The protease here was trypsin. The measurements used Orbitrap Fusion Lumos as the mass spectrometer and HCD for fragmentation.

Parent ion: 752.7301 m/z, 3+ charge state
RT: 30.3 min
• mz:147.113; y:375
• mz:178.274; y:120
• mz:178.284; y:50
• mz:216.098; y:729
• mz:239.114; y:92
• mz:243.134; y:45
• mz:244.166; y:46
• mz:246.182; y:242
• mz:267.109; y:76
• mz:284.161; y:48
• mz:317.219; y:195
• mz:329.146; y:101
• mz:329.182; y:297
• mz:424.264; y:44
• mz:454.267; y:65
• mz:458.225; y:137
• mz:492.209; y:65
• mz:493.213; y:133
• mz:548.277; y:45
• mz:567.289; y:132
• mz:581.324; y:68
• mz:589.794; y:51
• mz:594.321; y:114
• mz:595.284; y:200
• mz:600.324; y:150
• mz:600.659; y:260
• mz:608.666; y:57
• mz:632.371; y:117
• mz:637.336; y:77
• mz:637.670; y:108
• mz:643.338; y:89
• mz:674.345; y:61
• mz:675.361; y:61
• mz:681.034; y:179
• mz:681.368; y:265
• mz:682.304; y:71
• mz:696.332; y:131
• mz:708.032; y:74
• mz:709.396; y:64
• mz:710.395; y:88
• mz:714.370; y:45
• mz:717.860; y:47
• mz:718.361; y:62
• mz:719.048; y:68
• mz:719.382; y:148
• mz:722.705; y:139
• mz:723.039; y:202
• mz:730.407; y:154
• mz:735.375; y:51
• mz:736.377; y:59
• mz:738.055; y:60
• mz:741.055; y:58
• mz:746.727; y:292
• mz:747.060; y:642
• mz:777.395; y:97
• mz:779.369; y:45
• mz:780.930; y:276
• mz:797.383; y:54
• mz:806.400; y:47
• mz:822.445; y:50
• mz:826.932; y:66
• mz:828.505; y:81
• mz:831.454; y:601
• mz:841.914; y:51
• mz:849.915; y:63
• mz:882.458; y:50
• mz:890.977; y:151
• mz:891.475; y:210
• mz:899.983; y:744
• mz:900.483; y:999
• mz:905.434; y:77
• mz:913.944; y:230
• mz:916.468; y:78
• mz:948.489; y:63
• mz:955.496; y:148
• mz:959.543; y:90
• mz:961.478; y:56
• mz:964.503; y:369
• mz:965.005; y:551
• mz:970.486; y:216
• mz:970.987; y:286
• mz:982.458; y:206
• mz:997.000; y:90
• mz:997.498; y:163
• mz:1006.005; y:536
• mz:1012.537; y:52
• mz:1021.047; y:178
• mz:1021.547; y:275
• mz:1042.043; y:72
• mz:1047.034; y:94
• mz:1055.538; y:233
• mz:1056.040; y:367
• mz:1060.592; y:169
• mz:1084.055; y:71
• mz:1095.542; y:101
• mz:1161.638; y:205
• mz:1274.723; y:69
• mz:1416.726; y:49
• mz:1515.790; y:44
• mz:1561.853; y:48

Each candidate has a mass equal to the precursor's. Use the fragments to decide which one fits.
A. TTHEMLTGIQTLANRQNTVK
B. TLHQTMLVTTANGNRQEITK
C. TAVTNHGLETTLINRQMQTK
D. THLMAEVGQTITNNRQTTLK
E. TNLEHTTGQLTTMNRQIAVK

Answer: E

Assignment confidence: 0.99
Assigned peaks:
| m/z | ion |
|---|---|
| 147.113 | y1 |
| 216.098 | b2 |
| 239.114 | HT internal |
| 243.134 | LE internal |
| 246.182 | y2 |
| 267.109 | EH internal |
| 317.219 | y3 |
| 329.182 | b3 |
| 458.225 | b4 |
| 548.277 | b10++ |
| 567.289 | a5 |
| 581.324 | y10++ |
| 589.794 | b11-H2O++ |
| 595.284 | b5 |
| 643.338 | y17+++ |
| 681.034 | y18+++ |
| 681.368 | y18+++ iso1 |
| 696.332 | b6 |
| 719.048 | y19+++ |
| 719.382 | y19+++ iso1 |
| 730.407 | y13++ |
| 746.727 | precursor-H2O+++ |
| 747.060 | precursor-NH3+++ |
| 779.369 | b7-H2O |
| 780.930 | y14++ |
| 797.383 | b7 |
| 822.445 | y15-H2O++ |
| 828.505 | y7 |
| 831.454 | y15++ |
| 849.915 | b15++ |
| 890.977 | y16-H2O++ |
| 891.475 | y16-NH3++ |
| 899.983 | y16++ |
| 900.483 | y16++ iso1 |
| 905.434 | b16-NH3++ |
| 913.944 | b16++ |
| 955.496 | y17-H2O++ |
| 959.543 | y8 |
| 961.478 | b17-H2O++ |
| 964.503 | y17++ |
| 965.005 | y17++ iso1 |
| 970.486 | b17++ |
| 970.987 | b17++ iso1 |
| 982.458 | b9 |
| 997.000 | b18-H2O++ |
| 997.498 | b18-NH3++ |
| 1006.005 | b18++ |
| 1012.537 | y18-NH3++ |
| 1021.047 | y18++ |
| 1021.547 | y18++ iso1 |
| 1047.034 | b19-NH3++ |
| 1055.538 | b19++ |
| 1056.040 | b19++ iso1 |
| 1060.592 | y9 |
| 1095.542 | b10 |
| 1161.638 | y10 |
| 1274.723 | y11 |